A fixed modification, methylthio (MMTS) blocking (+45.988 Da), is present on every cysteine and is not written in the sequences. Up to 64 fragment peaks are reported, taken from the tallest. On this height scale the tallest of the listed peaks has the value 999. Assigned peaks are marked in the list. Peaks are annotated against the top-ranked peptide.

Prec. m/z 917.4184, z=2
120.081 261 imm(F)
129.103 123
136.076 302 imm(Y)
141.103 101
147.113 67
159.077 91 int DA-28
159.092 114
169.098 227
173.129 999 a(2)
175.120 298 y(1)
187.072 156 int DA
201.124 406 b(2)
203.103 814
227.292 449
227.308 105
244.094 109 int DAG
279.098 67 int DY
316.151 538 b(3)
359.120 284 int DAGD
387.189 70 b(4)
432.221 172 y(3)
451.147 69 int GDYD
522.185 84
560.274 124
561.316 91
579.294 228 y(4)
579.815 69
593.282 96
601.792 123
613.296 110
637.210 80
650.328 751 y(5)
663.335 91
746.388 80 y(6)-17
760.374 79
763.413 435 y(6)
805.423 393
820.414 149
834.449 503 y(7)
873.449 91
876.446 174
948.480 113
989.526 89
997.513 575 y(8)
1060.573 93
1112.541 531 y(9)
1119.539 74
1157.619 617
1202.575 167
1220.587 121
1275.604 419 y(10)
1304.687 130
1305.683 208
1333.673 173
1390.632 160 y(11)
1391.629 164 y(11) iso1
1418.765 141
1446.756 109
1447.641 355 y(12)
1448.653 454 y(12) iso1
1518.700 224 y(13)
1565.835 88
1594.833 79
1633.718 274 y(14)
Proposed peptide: SIDAGDYDYAIAFQER
Posterior probability: 99%
Other possibilities: none in contention
Chemical formula: C81H116N20O29
Mass error: +0.3 ppm
Intensity explained: 60%
Protein: Geranylgeranyl diphosphate reductase, chloroplastic (CHLP, Q9CA67)
Residues: 221-236
Protein's organism: Arabidopsis thaliana

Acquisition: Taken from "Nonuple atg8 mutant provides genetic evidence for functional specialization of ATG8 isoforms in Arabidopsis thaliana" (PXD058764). Organism: Arabidopsis thaliana. Experimental condition: strain: Col-0; material: seedlings, 7-day-old; extract: streptavidin pull-down of biotinylated proteins, on-bead trypsin digest. Peptides were generated by digestion with trypsin. The instrument was Orbitrap Exploris 480, and the fragmentation method was HCD.